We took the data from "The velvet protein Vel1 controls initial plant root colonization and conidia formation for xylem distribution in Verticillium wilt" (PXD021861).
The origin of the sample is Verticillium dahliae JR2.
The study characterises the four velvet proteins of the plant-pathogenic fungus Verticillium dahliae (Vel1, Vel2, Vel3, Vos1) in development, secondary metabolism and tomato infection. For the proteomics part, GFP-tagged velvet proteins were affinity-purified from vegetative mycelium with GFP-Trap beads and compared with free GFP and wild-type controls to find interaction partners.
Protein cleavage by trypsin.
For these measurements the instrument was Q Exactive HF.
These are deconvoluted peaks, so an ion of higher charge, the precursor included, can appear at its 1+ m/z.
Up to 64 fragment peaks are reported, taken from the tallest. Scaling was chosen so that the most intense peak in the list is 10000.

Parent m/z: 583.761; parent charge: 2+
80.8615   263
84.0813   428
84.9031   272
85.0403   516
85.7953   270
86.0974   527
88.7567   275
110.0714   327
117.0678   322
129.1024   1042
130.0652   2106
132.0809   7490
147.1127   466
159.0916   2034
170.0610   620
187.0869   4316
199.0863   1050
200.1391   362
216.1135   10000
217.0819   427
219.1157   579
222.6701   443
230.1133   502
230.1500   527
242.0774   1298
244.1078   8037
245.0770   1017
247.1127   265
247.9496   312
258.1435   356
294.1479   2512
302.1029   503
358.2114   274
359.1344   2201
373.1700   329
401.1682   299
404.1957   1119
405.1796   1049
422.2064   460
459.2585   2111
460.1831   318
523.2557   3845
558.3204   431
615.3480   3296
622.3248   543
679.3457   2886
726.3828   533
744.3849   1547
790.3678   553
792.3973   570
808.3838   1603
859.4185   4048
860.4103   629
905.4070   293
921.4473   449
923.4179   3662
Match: GWDEGVTQM[Oxidation]K, confident
Modified residues: oxidation on M9; Formula: C49H75N13O18S; Calculated monoisotopic mass: 1165.5074 Da; Share of listed intensity explained: 69%; Bonds covered: 8 of 9; Order not shown by the fragments: G1-W2
Marked peaks: immonium K-NH3 at 84.0813; y(1)-H2O at 129.1024; y(1) at 147.1127; immonium W at 159.0916; a(2) at 216.1135; internal DE-CO at 217.0819; internal TQ at 230.1133; y(2)-CH4SO at 230.1500; b(2) at 244.1078; internal DE at 245.0770; internal GVT at 258.1435; y(2) at 294.1479; b(3) at 359.1344; internal DEGV at 401.1682; y(3)-H2O at 404.1957; y(3)-NH3 at 405.1796; y(3) at 422.2064; y(4)-CH4SO at 459.2585; y(4) at 523.2557; y(5)-CH4SO at 558.3204; y(6)-CH4SO at 615.3480; y(5) at 622.3248; y(6) at 679.3457; y(7)-CH4SO at 744.3849; y(7)-H2O at 790.3678; y(7) at 808.3838; y(8)-CH4SO at 859.4185; y(8)-H2O at 905.4070; y(8) at 923.4179